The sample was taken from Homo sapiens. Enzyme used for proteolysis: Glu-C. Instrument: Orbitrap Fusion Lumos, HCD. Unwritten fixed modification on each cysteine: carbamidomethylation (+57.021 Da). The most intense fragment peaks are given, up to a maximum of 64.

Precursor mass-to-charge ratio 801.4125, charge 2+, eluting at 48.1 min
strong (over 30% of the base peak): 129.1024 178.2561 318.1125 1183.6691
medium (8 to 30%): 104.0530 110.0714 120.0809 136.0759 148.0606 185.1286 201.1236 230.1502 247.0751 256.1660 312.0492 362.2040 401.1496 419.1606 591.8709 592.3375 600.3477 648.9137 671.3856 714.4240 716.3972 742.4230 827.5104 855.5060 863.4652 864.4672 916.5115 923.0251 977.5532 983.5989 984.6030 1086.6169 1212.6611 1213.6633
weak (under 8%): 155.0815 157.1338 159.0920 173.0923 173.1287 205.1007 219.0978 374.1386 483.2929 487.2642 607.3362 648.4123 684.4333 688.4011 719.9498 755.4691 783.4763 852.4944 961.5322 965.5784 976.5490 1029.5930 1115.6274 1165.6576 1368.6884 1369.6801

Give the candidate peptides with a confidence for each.
MDATPGIDLTRVLAE (confidence 99%)

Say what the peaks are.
{"104.0530": "M immonium", "148.0606": "y1", "219.0978": "y2", "247.0751": "b2", "318.1125": "b3", "401.1496": "b4-H2O", "419.1606": "b4", "592.3375": "y11²⁺", "688.4011": "y6", "783.4763": "y7-H2O", "916.5115": "y8", "1029.5930": "y9", "1086.6169": "y10", "1165.6576": "y11-H2O", "1183.6691": "y11"}

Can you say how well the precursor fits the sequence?
Calc. m/z 801.4138, error -1.6 ppm.